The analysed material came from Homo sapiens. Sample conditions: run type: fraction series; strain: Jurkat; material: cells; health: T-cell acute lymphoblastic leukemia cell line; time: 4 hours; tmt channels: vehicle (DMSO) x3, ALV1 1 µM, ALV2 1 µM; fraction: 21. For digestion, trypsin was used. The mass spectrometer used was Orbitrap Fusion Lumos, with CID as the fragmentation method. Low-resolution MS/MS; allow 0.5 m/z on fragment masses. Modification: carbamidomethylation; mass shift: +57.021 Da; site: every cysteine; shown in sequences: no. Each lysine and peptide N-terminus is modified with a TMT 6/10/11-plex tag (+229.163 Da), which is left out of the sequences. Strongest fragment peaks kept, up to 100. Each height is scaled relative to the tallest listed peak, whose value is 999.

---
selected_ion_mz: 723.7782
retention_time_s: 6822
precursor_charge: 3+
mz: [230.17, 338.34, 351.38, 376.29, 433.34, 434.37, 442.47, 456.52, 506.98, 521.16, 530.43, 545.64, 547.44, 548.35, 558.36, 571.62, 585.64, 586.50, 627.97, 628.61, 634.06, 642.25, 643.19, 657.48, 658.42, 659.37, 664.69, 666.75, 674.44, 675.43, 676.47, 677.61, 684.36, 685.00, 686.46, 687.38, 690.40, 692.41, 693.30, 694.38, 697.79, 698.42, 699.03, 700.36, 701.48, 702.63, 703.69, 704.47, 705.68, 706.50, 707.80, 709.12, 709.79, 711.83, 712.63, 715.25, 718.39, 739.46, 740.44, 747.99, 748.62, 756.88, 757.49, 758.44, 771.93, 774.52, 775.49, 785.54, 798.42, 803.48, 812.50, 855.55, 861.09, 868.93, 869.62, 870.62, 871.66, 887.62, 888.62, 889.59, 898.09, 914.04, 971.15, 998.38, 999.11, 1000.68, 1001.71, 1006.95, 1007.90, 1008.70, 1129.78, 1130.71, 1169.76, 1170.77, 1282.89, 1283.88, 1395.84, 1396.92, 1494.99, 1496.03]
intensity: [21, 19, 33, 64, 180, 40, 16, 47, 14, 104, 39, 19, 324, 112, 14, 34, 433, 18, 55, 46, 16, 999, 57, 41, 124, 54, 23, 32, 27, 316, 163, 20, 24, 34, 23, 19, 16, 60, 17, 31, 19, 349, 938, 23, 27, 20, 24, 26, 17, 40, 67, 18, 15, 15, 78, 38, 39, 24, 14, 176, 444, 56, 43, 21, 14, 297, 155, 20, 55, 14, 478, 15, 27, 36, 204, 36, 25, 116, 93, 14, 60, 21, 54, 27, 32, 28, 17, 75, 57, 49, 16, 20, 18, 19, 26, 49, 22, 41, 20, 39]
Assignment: NKPIEEIIVQNGK
Confidence: very high, 99%
Calculated monoisotopic mass: 2168.3137 Da; Error: -0.4 ppm; Bond coverage: 10 of 12; Source protein: Rab GDP dissociation inhibitor beta (GDI2, P50395); Position in protein: 252-264; Taxon: Homo sapiens; Measured neutral mass: 2168.313 Da; Residues the ladder does not order: N1-K2, I4-E5
Ion assignments:
m/z 351.38: b2(2+)
m/z 376.29: y1
m/z 433.34: y2
m/z 434.37: y2 M+1
m/z 521.16: b5(2+)
m/z 530.43: y3-17
m/z 547.44: y3
m/z 548.35: y3 M+1
m/z 585.64: b6(2+)
m/z 642.25: b7(2+)
m/z 657.48: y4-18
m/z 658.42: y4-17
m/z 659.37: y4-17 M+1
m/z 675.43: y4
m/z 676.47: y4 M+1
m/z 686.46: y10(2+)
m/z 698.42: b8(2+)
m/z 701.48: b2
m/z 747.99: b9(2+)
m/z 757.49: y5-17
m/z 758.44: y5-17 M+1
m/z 774.52: y5
m/z 775.49: y5 M+1
m/z 812.50: b10(2+)
m/z 887.62: y6
m/z 1000.68: y7
m/z 1001.71: y7 M+1
m/z 1169.76: b6
m/z 1282.89: b7
m/z 1395.84: b8
m/z 1494.99: b9